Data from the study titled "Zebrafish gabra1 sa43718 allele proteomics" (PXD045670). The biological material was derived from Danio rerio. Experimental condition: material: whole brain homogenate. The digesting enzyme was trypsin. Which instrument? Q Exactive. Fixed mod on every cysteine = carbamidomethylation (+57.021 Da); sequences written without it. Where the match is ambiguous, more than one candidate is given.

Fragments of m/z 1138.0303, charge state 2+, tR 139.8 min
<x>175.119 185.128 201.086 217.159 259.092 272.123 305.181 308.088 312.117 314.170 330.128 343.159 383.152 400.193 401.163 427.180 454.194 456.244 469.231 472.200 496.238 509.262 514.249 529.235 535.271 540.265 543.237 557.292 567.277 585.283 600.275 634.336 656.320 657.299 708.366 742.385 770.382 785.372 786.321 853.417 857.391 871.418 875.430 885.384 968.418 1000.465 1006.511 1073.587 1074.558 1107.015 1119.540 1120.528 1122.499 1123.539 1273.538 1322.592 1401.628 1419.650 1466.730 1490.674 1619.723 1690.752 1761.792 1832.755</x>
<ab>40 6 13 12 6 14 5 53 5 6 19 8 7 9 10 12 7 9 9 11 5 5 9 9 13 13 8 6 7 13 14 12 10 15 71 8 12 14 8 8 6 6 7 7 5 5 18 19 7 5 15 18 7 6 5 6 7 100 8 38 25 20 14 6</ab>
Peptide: LAEEAAAEAPAEEETEVTESAK (99%)
Modified residues: none
Elemental formula: C94H151N23O42
Calculated monoisotopic mass: 2274.0387 Da
Matched intensity: 44%
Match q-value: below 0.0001
Protein match: H/ACA ribonucleoprotein complex subunit DKC1 (dkc1, F1Q749)
Residues whose order the peaks leave open: L1-A2, E4-A5, A11-E12, E13-E16, T18-E19, S20-K22
Assignments: b2 185.128; internal EAA 272.123; y3 305.181; internal AEE-H2O 312.117; b3 314.170; internal AEE 330.128; internal EAAA 343.159; internal AEEA 401.163; internal PAEE 427.180; b5-H2O 496.238; b5 514.249; y5 535.271; a6 557.292; b6-H2O 567.277; b6 585.283; y6 634.336; b7 656.320; b8 785.372; y10 1122.499; y12 1322.592; y13-H2O 1401.628; y13 1419.650; y14 1490.674; y15 1619.723; y16 1690.752; y17 1761.792